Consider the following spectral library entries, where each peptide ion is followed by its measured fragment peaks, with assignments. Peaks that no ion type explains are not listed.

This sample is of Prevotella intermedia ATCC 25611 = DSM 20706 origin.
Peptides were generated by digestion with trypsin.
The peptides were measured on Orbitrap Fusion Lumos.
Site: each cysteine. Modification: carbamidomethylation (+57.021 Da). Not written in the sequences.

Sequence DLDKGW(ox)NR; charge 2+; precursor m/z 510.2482
#1 84.080(21) = imm. K-NH3
#2 86.096(34) = imm. L/I
#3 112.087(7) = imm. R-NH3
#4 158.092(5) = y1-NH3
#5 175.119(32) = y1
#6 186.123(4) = int KG
#7 201.123(100) = a2
#8 229.118(25) = b2
#9 244.129(17) = int DK
#10 272.136(5) = y2-NH3
#11 289.162(6) = y2
#12 330.167(8) = y5-NH3^2
#13 338.680(21) = y5^2
#14 344.147(5) = b3
#15 396.193(16) = y6^2
#16 452.736(13) = y7^2
#17 473.226(38) = y3-H2O
#18 491.240(5) = y3
#19 501.244(9) = precursor-H2O^2
#20 529.264(10) = b5
#21 530.248(7) = y4-H2O
#22 548.258(98) = y4
#23 676.353(40) = y5
#24 773.368(5) = y6-H2O
#25 774.358(5) = y6-NH3
#26 791.381(62) = y6
Est. probability: 0.90

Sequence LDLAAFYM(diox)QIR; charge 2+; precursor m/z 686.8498
#1 120.081(9) = imm. F
#2 136.076(7) = imm. Y
#3 157.133(8) = int LA-CO
#4 158.092(2) = y1-NH3
#5 175.119(16) = y1
#6 185.128(11) = int LA
#7 191.117(3) = int AF-CO
#8 201.123(16) = a2
#9 219.113(2) = int AF
#10 229.118(37) = b2
#11 256.165(7) = int LAA
#12 271.177(2) = y2-NH3
#13 288.203(3) = y2
#14 290.152(2) = int AAF
#15 292.096(2) = int M(diox)Q
#16 300.156(24) = int DLA
#17 314.209(4) = a3
#18 324.192(2) = b3-H2O
#19 342.203(24) = b3
#20 371.193(10) = int DLAA
#21 385.245(3) = a4
#22 395.228(2) = b4-H2O
#23 413.240(5) = b4
#24 416.263(4) = y3
#25 455.159(3) = int YM(diox)Q
#26 474.169(2) = int FYM(diox)
#27 579.293(12) = y4
#28 742.357(48) = y5
#29 889.424(69) = y6
#30 943.433(3) = y7-NH3
#31 960.462(100) = y7
#32 1031.498(58) = y8
#33 1127.558(2) = y9-NH3
#34 1144.582(14) = y9
#35 1259.611(10) = y10
Est. probability: 0.90

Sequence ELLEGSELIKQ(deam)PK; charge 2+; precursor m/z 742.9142
#1 102.055(6) = a1
#2 129.102(17) = y1-H2O
#3 215.139(85) = a2
#4 243.134(100) = b2
#5 244.165(61) = y2
#6 274.104(8) = int EGS
#7 338.208(17) = b3-H2O
#8 355.198(18) = y3-H2O
#9 356.218(7) = b3
#10 373.208(14) = y3
#11 501.302(17) = y4
#12 556.303(8) = y10-H2O^2
#13 565.308(13) = y10^2
#14 614.390(10) = y5
#15 621.851(28) = y11^2
#16 727.471(9) = y6
#17 733.911(20) = precursor-H2O^2
#18 856.513(12) = y7
#19 943.545(12) = y8
#20 1000.566(52) = y9
#21 1111.599(12) = y10-H2O
#22 1112.616(9) = b10
#23 1129.610(46) = y10
#24 1223.646(14) = b11-H2O
#25 1242.686(30) = y11
Est. probability: 0.99